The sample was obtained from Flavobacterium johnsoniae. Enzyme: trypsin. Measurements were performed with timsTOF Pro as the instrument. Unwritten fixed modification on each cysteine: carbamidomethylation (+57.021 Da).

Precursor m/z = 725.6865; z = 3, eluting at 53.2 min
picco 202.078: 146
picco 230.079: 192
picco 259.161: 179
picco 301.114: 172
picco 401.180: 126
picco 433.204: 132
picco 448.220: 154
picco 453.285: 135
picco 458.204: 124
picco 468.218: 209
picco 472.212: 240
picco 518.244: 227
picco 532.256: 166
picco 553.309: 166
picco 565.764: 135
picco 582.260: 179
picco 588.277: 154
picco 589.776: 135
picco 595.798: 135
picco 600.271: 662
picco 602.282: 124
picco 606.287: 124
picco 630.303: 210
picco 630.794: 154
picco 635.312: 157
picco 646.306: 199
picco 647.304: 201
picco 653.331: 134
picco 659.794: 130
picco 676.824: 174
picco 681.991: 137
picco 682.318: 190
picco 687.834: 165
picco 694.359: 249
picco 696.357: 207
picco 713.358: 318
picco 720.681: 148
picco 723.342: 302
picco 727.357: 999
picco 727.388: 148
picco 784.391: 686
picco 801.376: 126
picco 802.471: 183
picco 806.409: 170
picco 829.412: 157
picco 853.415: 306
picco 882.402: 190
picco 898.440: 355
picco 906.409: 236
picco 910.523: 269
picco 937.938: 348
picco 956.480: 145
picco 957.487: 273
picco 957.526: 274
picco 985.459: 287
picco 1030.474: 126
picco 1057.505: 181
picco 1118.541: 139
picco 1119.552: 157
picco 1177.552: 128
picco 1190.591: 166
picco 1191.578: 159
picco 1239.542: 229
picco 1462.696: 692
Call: VWDANKELYASNALQTTHN
ID confidence: very high, 99%
Chemical formula: C95H143N27O32; Monoisotopic mass: 2174.0392 Da; Precursor error: -0.7 ppm; Share of listed intensity explained: 38%; Backbone bonds with an ion: 9 of 18; Measured neutral mass: 2174.038 Da; Order not shown by the fragments: V1-D3, N5-L8, Q15-N19
Explained peaks: 600.271: y5 | 713.358: y6 | 784.391: y7 | 898.440: y8 | 985.459: y9 | 401.180: b3 | 472.212: b4 | 956.480: b8 | 1119.552: b9 | 1190.591: b10 | 595.798: b10^2 | 1462.696: b13 | 582.260: y5-H2O | 696.357: b6-H2O | 630.303: b11-H2O^2 | 630.794: b11-NH3^2 | 723.342: b13-NH3^2 | 301.114: internal-DAN | 468.218: internal-QTTH